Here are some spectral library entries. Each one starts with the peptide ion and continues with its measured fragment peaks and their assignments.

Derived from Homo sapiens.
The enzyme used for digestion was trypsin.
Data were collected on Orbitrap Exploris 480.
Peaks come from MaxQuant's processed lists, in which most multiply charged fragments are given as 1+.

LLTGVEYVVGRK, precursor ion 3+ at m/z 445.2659
(149.045, 15)
(157.097, 4)
(159.076, 8)
(167.055, 13)
(175.119, 7)
(176.020, 5)
(187.144, 9)
(189.938, 3)
(199.180, 33) a2
(204.949, 18)
(210.107, 4)
(213.123, 3)
(215.139, 4)
(222.960, 3)
(223.064, 3)
(225.043, 6)
(227.175, 8) b2
(228.931, 31)
(229.118, 3)
(232.140, 3)
(246.942, 19)
(258.144, 7) internal TGV
(262.954, 4)
(267.915, 13)
(282.926, 6)
(288.952, 34)
(306.963, 10)
(324.919, 10)
(324.986, 3)
(331.209, 4)
(341.018, 19)
(342.996, 3)
(355.209, 11)
(359.028, 100)
(360.235, 10) y3
(387.187, 4) internal TGVE
(401.177, 6)
(403.212, 7)
(416.737, 3) y7-18(2+)
(419.207, 15)
(425.742, 3) y7(2+)
(429.088, 11)
(430.277, 3)
(454.277, 3)
(459.303, 22) y4
(475.278, 3) y8(2+)
(503.787, 5) y9(2+)
(518.275, 3)
(532.217, 7)
(548.213, 4)
(554.311, 17) y10(2+)
(558.372, 15) y5
(593.338, 3)
(610.853, 4) y11(2+)
(624.383, 4)
(674.385, 5)
(702.324, 11)
(718.318, 3)
(721.435, 22) y6
(787.411, 6)
(815.408, 8)
(832.474, 3) y7-18
(850.477, 22) y7
(1006.568, 5) y9
Reliability: 99%

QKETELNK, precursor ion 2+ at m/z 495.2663
(173.129, 19)
(186.124, 2)
(195.077, 7)
(195.113, 2)
(201.123, 6)
(209.092, 3)
(212.103, 2)
(213.087, 2) internal ET-18
(222.124, 4)
(226.119, 12)
(231.098, 3) internal ET
(234.145, 3)
(239.150, 12) b2-18
(240.134, 14) b2-17
(243.145, 1) y2-18
(244.129, 5) b4(2+)
(258.145, 5) internal KE
(261.156, 15) y2
(276.156, 3)
(285.134, 2)
(342.130, 3) internal ETE-18
(351.166, 4)
(360.140, 2) internal ETE
(369.176, 4) b3-17
(374.240, 6) y3
(387.185, 2)
(395.725, 5)
(429.221, 2)
(431.740, 3)
(460.881, 3)
(461.213, 2)
(469.244, 2) b4-18
(470.232, 2)
(477.758, 3)
(478.251, 10)
(486.263, 2) precursor-18(2+)
(486.763, 65)
(487.259, 100)
(490.896, 2)
(503.281, 2) y4
(504.285, 3)
(506.257, 4)
(518.284, 4)
(542.303, 2)
(582.261, 2)
(598.284, 2) b5-18
(599.282, 3)
(600.273, 3)
(604.331, 5) y5
(605.333, 9)
(647.326, 1)
(684.373, 2)
(685.362, 2)
(691.374, 4)
(712.369, 5)
(715.364, 1) y6-18
(716.364, 4)
(733.371, 5) y6
(734.375, 17)
(790.442, 7)
(826.413, 4)
(827.403, 6)
(844.430, 2)
(862.470, 3)
Reliability: 99%

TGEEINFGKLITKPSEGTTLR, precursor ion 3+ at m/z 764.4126
(159.076, 21) b2
(160.043, 5)
(173.129, 5)
(175.119, 14) y1
(186.124, 6) y3-18(2+)
(187.071, 7) internal GE
(197.128, 5) internal IT-18
(199.181, 4)
(201.123, 6)
(215.139, 8) internal IT
(230.150, 12) internal TK
(241.082, 3) internal EE-18
(259.093, 9) internal EE
(260.196, 4)
(262.119, 3) internal NF
(270.108, 4) b3-18
(288.119, 18) b3
(316.113, 5) internal GEE
(399.152, 5) b4-18
(417.162, 23) b4
(430.727, 17) y8(2+)
(458.309, 3)
(462.188, 8)
(484.201, 3)
(494.774, 6) y9(2+)
(502.252, 4) a5
(504.712, 5)
(526.232, 3)
(526.730, 3)
(530.247, 4) b5
(545.300, 4) y10(2+)
(547.320, 8) y5
(560.318, 5)
(570.212, 4)
(591.742, 6)
(618.310, 3)
(658.384, 3) y12(2+)
(673.403, 7)
(676.362, 5) y6
(700.398, 5)
(712.057, 4)
(730.732, 4) y20(3+)
(731.399, 5)
(750.942, 11) y14(2+)
(758.411, 5) precursor-18(3+)
(774.456, 4)
(824.478, 9) y15(2+)
(842.437, 3) y8-18
(860.447, 100) y8
(872.987, 4) y16-17(2+)
(881.497, 27) y16(2+)
(902.546, 4)
(938.038, 13) y17(2+)
(988.544, 10) y9
(1002.560, 10) y18(2+)
(1067.085, 3) y19(2+)
(1067.583, 5) y19(2+)+i
(1089.586, 30) y10
(1096.094, 4)
(1202.663, 16)
(1276.689, 4)
(1303.689, 5) b12
(1315.759, 8) y12
(1431.781, 3) b13
Reliability: 99%

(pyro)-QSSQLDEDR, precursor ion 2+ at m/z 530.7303
(156.077, 5)
(158.093, 6) y1-17
(159.091, 3)
(171.076, 5) a2
(175.119, 37) y1
(181.061, 8) b2-18
(197.128, 5)
(198.087, 18) internal SQ-18
(199.072, 7) b2
(199.181, 5)
(216.098, 29) internal SQ
(239.175, 3)
(240.098, 5)
(240.159, 11)
(243.116, 3)
(244.166, 4)
(250.082, 5)
(251.103, 4)
(266.162, 6)
(267.109, 9)
(267.166, 7)
(268.093, 7) b3-18
(273.119, 3) y2-17
(284.174, 14)
(285.119, 14) internal SSQ-18
(285.175, 15)
(286.104, 6) b3
(290.146, 25) y2
(303.130, 20) internal SSQ
(329.202, 4)
(340.223, 11)
(366.143, 7)
(378.141, 10)
(379.177, 9) y6-18(2+)
(383.150, 6)
(384.152, 13)
(386.167, 6) a4
(391.164, 3)
(396.151, 15) b4-18
(399.667, 12)
(401.179, 7) y3-18
(402.160, 4) y3-17
(414.160, 22) b4
(415.238, 37)
(416.221, 7)
(419.189, 37) y3
(423.186, 8) y7-17(2+)
(446.204, 4)
(495.223, 5)
(504.207, 6)
(509.261, 3)
(512.252, 8)
(513.233, 14)
(513.320, 4)
(516.205, 5) y4-18
(527.249, 4) b5
(534.216, 100) y4
(540.256, 5)
(605.310, 3)
(647.300, 79) y5
(748.326, 3)
(758.331, 29) y6-17
(775.358, 6) y6
(835.360, 6)
Reliability: 99%